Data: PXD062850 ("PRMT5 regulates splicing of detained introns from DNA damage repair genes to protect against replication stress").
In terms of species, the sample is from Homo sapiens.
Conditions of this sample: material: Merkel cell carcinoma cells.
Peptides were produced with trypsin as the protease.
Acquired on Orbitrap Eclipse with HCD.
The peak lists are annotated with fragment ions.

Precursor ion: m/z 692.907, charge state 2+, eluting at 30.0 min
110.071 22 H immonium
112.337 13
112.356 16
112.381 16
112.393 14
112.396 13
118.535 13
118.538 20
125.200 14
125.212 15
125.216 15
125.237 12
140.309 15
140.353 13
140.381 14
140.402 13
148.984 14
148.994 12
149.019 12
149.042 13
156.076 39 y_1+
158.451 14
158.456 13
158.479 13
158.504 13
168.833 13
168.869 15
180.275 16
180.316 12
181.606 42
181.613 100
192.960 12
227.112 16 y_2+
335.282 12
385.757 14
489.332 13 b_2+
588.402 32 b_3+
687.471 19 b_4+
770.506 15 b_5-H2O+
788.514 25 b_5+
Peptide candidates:
1. [TMTpro]-ALVVTIQEAH (prob. 0.99)
Chemical formula: C56[13C]7H106N14[15N]2O18
Backbone bonds with an ion: 6 of 9
Protein: Synaptotagmin-11 (SYT11, Q9BT88)
Taxon: Homo sapiens
Observed mass: 1383.799 Da
Termini: one end was not made by the enzyme